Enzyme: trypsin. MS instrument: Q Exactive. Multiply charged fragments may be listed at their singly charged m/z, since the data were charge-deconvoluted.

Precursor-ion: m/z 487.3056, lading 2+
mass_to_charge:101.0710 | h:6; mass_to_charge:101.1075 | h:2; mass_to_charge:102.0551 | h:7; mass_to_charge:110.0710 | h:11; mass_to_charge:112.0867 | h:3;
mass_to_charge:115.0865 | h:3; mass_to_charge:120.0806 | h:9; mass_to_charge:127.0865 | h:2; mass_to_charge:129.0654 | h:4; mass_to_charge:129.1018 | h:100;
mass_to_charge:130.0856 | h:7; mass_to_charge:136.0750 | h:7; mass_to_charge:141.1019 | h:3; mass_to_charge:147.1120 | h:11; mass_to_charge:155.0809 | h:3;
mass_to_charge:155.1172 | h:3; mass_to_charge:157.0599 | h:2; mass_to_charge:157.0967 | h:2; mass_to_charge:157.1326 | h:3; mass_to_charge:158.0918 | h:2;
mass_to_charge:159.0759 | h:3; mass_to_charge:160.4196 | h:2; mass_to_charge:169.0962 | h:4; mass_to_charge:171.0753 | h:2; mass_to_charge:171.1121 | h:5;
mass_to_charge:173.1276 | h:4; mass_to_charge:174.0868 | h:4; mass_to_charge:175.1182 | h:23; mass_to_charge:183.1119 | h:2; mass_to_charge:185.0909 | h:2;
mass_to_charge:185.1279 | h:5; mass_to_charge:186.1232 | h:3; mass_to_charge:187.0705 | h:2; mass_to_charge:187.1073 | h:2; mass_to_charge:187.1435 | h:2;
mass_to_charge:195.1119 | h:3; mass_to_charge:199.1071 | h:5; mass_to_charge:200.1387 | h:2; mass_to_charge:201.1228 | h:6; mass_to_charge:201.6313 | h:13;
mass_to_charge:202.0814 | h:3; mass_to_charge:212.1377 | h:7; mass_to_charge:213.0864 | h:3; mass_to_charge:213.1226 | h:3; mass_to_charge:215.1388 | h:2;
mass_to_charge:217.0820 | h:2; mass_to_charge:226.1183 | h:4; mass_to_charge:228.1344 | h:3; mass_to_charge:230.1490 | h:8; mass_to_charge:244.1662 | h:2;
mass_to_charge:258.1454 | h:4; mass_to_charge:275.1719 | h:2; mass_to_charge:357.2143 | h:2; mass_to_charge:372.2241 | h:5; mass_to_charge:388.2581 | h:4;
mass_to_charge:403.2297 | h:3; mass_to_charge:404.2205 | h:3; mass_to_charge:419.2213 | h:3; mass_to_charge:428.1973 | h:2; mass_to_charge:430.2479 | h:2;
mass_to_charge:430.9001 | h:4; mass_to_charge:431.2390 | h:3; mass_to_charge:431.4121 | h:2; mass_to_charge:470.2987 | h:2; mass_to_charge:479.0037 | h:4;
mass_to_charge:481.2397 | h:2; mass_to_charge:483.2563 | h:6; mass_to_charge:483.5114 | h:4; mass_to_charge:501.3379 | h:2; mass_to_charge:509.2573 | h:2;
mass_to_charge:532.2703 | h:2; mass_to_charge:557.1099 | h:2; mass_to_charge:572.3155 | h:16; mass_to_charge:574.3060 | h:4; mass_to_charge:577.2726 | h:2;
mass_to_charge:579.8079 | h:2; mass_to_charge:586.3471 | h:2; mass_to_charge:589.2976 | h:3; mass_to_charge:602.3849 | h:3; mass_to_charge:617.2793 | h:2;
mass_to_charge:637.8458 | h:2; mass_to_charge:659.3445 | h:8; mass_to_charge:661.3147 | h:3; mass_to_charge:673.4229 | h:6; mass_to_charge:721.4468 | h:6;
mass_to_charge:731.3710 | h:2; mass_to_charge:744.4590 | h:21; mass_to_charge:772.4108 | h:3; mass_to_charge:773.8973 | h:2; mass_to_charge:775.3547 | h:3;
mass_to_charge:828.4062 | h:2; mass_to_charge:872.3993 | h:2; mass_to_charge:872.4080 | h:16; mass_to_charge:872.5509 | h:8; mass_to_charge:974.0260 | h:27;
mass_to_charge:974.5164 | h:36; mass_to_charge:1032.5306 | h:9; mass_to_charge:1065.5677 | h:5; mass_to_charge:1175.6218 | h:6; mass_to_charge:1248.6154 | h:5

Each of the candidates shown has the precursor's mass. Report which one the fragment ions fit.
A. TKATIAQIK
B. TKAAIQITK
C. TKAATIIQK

It is C, TKAATIIQK. How many b and y ions does each candidate match? 7 for A, 7 for B and 11 for C.

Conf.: confident
Interpreted peaks: 147.1120 y1 | 275.1719 y2 | 388.2581 y3 | 501.3379 y4 | 602.3849 y5 | 673.4229 y6 | 744.4590 y7 | 872.5509 y8 | 230.1490 b2 | 372.2241 b4 | 586.3471 b6 | 129.1018 y1-H2O | 130.0856 y1-NH3 | 258.1454 y2-NH3 | 212.1377 b2-H2O | 213.1226 b2-NH3 | 228.1344 b5-H2O 2+ | 101.0710 imm(Q) | 101.1075 imm(K)